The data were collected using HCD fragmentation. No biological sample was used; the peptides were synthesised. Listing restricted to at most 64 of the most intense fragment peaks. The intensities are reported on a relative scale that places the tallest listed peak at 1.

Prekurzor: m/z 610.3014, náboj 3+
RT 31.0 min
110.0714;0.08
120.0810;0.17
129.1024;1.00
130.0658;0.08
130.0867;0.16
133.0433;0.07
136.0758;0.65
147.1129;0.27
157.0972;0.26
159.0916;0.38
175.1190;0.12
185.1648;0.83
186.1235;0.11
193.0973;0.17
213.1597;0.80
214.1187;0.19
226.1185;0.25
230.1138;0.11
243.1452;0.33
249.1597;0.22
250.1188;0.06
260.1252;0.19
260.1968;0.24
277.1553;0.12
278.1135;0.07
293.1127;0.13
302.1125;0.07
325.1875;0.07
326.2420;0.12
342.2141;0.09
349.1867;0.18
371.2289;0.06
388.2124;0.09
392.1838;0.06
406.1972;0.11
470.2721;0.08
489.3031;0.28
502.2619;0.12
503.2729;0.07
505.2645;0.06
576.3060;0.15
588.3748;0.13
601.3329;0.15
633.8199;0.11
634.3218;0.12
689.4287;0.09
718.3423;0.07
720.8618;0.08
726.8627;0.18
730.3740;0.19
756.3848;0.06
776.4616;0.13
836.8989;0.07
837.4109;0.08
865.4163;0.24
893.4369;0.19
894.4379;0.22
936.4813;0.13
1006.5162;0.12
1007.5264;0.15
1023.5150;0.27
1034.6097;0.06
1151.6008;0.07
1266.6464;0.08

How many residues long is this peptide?
A total of 16 residues.

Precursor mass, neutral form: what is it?
1827.882 Da [(m/z − 1.00728) × 3].

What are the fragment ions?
{"y1 +K": 147.1129, "y2 +L": 260.1968, "y4 +TQ": 489.3031, "y5 +V": 588.3748, "y6 +T": 689.4287, "y7 +S": 776.4616, "y8 +C[+57.0215]": 936.4813, "y9 +S": 1023.5150, "y10 +K": 1151.6008, "y10^2+": 576.3060, "y11 +D": 1266.6464, "y11^2+": 633.8199, "y12^2+ +W": 726.8627, "y14^2+ +GY": 836.8989, "y15^2+ +G": 865.4163, "b2 +VG": 157.0972, "b3 +G": 214.1187, "y1-NH3": 130.0867, "y3-NH3": 371.2289, "y12-NH3^2+": 718.3423, "a2": 129.1024, "a3": 186.1235, "internal-TQ": 230.1138, "internal-GGY": 278.1135, "internal-WD": 302.1125, "Imm-C(cam)": 133.0433, "Imm-Y": 136.0758, "Imm-W": 159.0916, "y11^2+ isotope": 634.3218}

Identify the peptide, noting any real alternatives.
VGGYWDKSC[+57.0215]STVTQLK (confidence 99%)

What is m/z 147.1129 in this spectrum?
m/z 147.1129 is identified as y1, representing the last residue (K), charge 1+.

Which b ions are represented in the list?
b2 and b3.

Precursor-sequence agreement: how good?
The calculated m/z is 610.3015, so the error is -0.1 ppm.